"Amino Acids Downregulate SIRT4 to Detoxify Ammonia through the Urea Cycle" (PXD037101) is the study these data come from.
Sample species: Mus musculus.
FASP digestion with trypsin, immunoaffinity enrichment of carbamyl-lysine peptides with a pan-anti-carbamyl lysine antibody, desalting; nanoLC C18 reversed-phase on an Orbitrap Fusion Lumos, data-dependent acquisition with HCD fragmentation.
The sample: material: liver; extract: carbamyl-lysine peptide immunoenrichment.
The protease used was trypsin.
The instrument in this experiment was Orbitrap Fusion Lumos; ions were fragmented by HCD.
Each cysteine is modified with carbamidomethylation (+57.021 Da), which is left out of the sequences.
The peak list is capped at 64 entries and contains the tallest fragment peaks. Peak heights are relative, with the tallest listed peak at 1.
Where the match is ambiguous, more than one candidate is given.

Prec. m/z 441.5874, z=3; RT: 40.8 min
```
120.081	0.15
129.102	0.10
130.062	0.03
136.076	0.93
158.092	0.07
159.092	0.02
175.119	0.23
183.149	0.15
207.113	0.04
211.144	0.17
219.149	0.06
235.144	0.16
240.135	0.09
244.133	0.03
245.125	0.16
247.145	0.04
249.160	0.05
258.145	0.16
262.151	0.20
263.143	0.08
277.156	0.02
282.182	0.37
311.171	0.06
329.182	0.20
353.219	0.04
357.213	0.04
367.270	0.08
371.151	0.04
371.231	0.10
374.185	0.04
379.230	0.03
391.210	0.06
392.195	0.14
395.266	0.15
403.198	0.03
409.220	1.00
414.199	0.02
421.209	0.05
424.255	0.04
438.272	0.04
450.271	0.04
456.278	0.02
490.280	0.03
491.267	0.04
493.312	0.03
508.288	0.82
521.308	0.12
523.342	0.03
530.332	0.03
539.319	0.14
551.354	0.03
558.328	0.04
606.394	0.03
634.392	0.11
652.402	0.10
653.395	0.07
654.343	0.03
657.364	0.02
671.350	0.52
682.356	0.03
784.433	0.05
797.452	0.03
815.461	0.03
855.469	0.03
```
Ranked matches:
- EKPLALYVFSR: 95%
Chemical formula: C63H99N15O16
Theoretical neutral mass: 1321.7394 Da
Error: +0.7 ppm
Share of listed intensity explained: 80%
Measured neutral mass: 1321.740 Da
Labelled peaks:
ion	m/z
y1	175.119
y2	262.151
y3	409.220
y4	508.288
y5	671.350
y6	784.433
y7	855.469
b2	258.145
b5	539.319
b6	652.402
b7	815.461
y1-NH3	158.092
y2-NH3	245.125
y3-H2O	391.210
y3-NH3	392.195
y4-H2O	490.280
y4-NH3	491.267
b2-H2O	240.135
b4-H2O	450.271
b5-H2O	521.308
b6-H2O	634.392
b7-H2O	797.452
PL-CO internal	183.149
PL internal	211.144
VF-CO internal	219.149
VF internal	247.145
LY-CO internal	249.160
LY internal	277.156
PLA internal	282.182
PLAL internal	395.266
PLALY internal	558.328
Imm-F	120.081
Imm-Y	136.076